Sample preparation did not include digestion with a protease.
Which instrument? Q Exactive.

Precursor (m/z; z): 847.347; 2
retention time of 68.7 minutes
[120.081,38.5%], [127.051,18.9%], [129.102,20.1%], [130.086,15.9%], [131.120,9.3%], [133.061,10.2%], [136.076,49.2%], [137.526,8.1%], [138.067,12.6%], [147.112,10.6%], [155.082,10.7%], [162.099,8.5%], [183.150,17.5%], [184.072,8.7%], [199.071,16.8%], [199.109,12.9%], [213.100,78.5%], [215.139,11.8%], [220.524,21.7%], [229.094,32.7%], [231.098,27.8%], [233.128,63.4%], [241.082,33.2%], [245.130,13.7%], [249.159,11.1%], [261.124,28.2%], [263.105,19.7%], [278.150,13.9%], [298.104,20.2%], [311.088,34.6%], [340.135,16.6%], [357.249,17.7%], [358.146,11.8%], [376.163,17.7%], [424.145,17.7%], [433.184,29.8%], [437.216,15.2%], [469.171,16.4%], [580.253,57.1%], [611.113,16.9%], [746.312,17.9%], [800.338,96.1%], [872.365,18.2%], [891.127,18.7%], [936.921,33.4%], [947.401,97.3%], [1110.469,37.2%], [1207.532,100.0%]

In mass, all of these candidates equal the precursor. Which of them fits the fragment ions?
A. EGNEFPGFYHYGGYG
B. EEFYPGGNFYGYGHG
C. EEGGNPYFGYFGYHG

C, peptide EEGGNPYFGYFGYHG. In terms of matched b and y ions, the counts are 0 for A, 3 for B and 8 for C.

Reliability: 99%
Marked peaks:
- y(2) +HG, 213.10
- y(3) +Y, 376.16
- y(4) +G, 433.18
- y(5) +F, 580.25
- y(7) +GY, 800.34
- y(8) +F, 947.40
- y(9) +Y, 1110.47
- y(10) +P, 1207.53
- b(2)-H2O, 241.08
- b(3)-H2O, 298.10
- b(5)-H2O, 469.17
- a(2), 231.10
- internal-GGN, 229.09
- internal-PY-CO, 233.13
- internal-PY, 261.12
- imm(F), 120.08
- imm(Y), 136.08